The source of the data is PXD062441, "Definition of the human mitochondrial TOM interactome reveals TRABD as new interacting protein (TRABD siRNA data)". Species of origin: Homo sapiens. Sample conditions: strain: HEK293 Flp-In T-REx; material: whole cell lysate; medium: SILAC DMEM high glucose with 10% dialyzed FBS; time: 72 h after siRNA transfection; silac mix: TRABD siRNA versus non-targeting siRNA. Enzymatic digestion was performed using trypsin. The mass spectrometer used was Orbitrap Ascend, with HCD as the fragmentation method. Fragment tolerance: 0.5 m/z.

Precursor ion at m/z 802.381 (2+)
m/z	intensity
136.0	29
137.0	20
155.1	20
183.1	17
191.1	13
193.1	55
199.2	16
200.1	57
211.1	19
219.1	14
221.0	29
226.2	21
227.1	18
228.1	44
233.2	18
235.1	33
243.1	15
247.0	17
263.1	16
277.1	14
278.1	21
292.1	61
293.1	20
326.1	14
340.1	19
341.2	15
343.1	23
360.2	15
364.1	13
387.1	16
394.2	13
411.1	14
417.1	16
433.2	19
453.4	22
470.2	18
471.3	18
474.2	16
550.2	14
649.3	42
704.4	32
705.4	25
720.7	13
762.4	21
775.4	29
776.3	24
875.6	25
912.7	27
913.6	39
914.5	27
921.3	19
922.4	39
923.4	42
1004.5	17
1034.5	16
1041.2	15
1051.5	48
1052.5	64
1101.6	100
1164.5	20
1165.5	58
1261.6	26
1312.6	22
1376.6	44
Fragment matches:
m/z 155.1: y1
m/z 433.2: y3
m/z 649.3: y5
m/z 762.4: y6
m/z 875.6: y7
m/z 1004.5: y8
m/z 1101.6: y9
m/z 1261.6: y10
m/z 1376.6: y11
m/z 228.1: b2
m/z 343.1: b3
m/z 211.1: b2-NH3
m/z 326.1: b3-NH3
m/z 200.1: a2
Likeliest peptide: NLDC(+57.02)PELISEFMK(+8.01)
Match confidence: 0.99
Modifications: carbamidomethylation on C4 and a heavy SILAC label on K13 | Elemental formula: C63[13C]6H110N14[15N]2O23S2 | Bond coverage: 9 of 12 | Source protein: Chromobox protein homolog 5 (CBX5, P45973) | Residues: 56-68 | Protein's organism: Homo sapiens | Observed mass: 1602.747 Da